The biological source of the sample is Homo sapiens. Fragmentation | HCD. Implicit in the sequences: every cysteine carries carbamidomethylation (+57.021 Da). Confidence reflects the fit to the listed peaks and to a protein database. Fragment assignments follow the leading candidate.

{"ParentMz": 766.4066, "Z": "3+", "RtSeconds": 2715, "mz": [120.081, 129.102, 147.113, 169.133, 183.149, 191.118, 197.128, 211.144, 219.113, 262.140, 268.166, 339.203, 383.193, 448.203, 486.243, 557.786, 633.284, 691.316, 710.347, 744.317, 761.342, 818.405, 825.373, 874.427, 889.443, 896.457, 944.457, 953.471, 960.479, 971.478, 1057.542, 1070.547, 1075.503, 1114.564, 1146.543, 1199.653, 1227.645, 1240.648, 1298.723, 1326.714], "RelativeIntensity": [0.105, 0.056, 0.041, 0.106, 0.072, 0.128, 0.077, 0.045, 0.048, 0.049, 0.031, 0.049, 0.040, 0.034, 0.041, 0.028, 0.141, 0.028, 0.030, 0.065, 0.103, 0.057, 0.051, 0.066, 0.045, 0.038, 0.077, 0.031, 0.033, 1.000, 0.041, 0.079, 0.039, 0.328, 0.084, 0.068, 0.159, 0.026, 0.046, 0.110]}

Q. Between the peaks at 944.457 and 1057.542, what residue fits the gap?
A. For a gap of 113.085, the match is leucine or isoleucine (L/I), with residue mass 113.084.

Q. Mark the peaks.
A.
y1	147.113
y2	262.140
y4	448.203
y6	633.284
y7	761.342
y8	874.427
y9	971.478
y9^2	486.243
y10	1070.547
y12	1240.648
b2	219.113
b6	691.316
b9	944.457
b10	1057.542
b11	1114.564
b11^2	557.786
b12	1227.645
b13	1326.714
y1-18	129.102
y7-17	744.317
y9-18	953.471
a2	191.118
a12	1199.653
a13	1298.723
VP-28 internal	169.133
PL-28 internal	183.149
VP internal	197.128
PL internal	211.144
PLQ internal	339.203
F immonium	120.081

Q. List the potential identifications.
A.
1. AFNSDRPGVLGIVPLQGQGEDK (99%)